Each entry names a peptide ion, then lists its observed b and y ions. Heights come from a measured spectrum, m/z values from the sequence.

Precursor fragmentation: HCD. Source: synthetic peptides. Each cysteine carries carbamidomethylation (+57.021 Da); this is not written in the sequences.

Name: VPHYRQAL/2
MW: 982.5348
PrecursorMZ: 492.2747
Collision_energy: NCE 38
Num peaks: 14
132.102 8 y(1)
197.128 7 b(2)
203.139 2 y(2)
331.198 2 y(3)
334.187 2 b(3)
391.209 1 b(6)^2+
394.214 78 y(6)^2+
426.727 2 b(7)^2+
442.741 25 y(7)^2+
487.299 16 y(4)
650.362 100 y(5)
787.421 71 y(6)
852.448 2 b(7)
884.474 23 y(7)

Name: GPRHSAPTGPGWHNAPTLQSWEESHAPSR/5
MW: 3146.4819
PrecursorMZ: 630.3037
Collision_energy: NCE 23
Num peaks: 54
155.081 2 b(2)
175.119 3 y(1)
268.140 8 b(5)^2+
284.154 2 y(5)^2+
303.659 65 b(6)^2+
327.670 3 y(6)^2+
352.185 11 b(7)^2+
359.204 10 y(3)
392.191 2 y(7)^2+
401.200 2 b(12)^3+
402.709 7 b(8)^2+
430.241 9 y(4)
431.220 7 b(9)^2+
446.887 6 b(13)^3+
448.242 4 b(4)
456.712 6 y(8)^2+
484.901 13 b(14)^3+
508.580 18 b(15)^3+
535.274 2 b(5)
542.262 16 y(14)^3+
549.752 7 y(9)^2+
567.300 5 y(5)
593.268 14 y(10)^2+
601.297 5 b(12)^2+
606.311 80 b(6)
612.308 2 b(18)^3+
649.642 6 y(17)^3+
654.332 8 y(6)
654.994 3 b(19)^3+
657.297 11 y(11)^2+
669.826 3 b(13)^2+
684.005 3 b(20)^3+
713.839 6 y(12)^2+
726.848 2 b(14)^2+
730.675 2 y(19)^3+
762.366 12 b(15)^2+
763.026 19 y(20)^3+
764.363 8 y(13)^2+
782.033 21 y(21)^3+
783.374 8 y(7)
812.889 43 y(14)^2+
815.716 21 y(22)^3+
848.067 56 y(23)^3+
848.408 100 y(15)^2+
861.416 10 b(17)^2+
861.433 10 b(9)
871.746 2 y(24)^3+
905.429 8 y(16)^2+
912.417 5 y(8)
917.958 4 b(18)^2+
973.959 3 y(17)^2+
981.988 2 b(19)^2+
1098.496 3 y(9)
1185.528 4 y(10)

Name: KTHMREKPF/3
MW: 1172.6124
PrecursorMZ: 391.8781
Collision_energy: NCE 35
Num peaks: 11
166.086 13 y(1)
263.139 100 y(2)
391.234 7 y(3)
392.200 18 b(6)^2+
404.213 6 y(6)^2+
456.248 6 b(7)^2+
472.742 38 y(7)^2+
523.266 60 y(8)^2+
676.378 6 y(5)
783.393 37 b(6)
807.418 20 y(6)